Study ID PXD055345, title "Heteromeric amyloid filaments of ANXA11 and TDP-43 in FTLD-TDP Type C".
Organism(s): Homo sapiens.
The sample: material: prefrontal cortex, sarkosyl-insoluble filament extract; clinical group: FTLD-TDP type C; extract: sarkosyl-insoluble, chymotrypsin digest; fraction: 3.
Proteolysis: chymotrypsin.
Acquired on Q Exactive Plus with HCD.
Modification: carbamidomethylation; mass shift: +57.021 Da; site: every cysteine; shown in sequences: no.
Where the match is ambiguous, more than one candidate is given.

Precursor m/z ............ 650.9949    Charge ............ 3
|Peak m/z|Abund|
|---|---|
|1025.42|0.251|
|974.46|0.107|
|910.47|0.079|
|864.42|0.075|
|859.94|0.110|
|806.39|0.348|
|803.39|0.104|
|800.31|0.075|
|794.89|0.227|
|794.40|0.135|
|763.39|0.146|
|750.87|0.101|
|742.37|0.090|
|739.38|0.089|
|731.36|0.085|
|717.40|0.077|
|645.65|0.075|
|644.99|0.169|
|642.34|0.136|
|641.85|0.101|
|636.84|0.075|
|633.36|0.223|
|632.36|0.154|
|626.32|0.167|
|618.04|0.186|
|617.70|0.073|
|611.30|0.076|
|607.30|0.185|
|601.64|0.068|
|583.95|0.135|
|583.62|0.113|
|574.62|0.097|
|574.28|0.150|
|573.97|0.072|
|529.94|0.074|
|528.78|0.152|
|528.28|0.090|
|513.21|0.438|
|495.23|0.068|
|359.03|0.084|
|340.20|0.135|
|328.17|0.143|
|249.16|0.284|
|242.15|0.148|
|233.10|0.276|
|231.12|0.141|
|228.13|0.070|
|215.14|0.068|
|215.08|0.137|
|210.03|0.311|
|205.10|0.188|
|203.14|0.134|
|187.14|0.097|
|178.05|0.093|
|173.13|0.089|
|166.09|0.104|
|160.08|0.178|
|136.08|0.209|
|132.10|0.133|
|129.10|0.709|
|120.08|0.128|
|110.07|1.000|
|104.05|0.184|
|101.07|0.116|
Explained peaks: {"immonium Q": 101.07, "immonium M": 104.05, "immonium H": 110.07, "y1": 132.10, "TI-CO internal": 187.14, "y2": 203.14, "a2": 205.10, "b2-H2O": 215.08, "TI internal": 215.14, "b2": 233.10, "IQ internal": 242.15, "b3-H2O": 328.17, "y3": 340.20, "y11++": 611.30, "y6": 626.32, "precursor-H2O+++": 644.99, "y13++": 739.38, "b13++": 742.37, "y7": 763.39, "y14-H2O++": 794.40, "y14-NH3++": 794.89, "y14++": 803.39, "b14++": 806.39, "y15++": 859.94, "y8": 864.42, "y16++": 910.47, "b8": 974.46}
Best match: MTIQQKEDITHSAQHAL
Confidence: 0.99
Share of listed intensity explained: 45%; Cleavages seen: 13 of 16; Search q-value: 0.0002; Protein's organism: Homo sapiens; Measured neutral mass: 1949.963 Da